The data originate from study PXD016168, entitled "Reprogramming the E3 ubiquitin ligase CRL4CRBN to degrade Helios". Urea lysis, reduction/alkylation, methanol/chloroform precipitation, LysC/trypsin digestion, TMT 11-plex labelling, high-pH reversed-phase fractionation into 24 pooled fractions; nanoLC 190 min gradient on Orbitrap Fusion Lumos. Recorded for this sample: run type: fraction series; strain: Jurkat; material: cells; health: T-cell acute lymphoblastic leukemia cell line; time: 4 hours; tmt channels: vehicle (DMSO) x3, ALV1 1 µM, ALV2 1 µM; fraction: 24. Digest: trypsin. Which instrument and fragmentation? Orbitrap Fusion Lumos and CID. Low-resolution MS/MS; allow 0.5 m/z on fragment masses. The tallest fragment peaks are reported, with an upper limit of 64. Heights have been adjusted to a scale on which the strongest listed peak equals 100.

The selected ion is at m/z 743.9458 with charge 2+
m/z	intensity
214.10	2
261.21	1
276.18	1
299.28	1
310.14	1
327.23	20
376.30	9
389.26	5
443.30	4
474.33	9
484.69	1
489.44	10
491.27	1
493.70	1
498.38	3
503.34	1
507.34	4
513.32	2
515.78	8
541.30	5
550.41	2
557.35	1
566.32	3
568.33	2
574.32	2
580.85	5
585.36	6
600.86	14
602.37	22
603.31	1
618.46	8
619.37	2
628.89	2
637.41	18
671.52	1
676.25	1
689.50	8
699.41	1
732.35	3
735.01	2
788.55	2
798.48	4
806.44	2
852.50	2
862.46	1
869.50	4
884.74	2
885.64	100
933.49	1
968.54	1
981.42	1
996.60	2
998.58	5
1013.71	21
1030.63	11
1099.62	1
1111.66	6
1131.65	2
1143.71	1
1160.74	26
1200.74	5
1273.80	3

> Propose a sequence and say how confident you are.
NVIFQPVAELK[TMT6plex]
How sure: 99%
Alternative assignments: -

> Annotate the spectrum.
327.23 → b3
376.30 → y1
443.30 → y6^2
474.33 → b4
489.44 → y2
498.38 → y7-H2O^2
507.34 → y7^2
574.32 → a5
580.85 → y8^2
585.36 → b5-NH3
602.37 → b5
603.31 → b5 M+1
618.46 → y3
619.37 → y3 M+1
637.41 → y9^2
689.50 → y4
699.41 → b6
798.48 → b7
852.50 → b8-NH3
869.50 → b8
885.64 → y6
996.60 → y7-NH3
998.58 → b9
1013.71 → y7
1111.66 → b10
1160.74 → y8
1273.80 → y9

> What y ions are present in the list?
y1, y2, y3, y4, y6, y7, y8 and y9.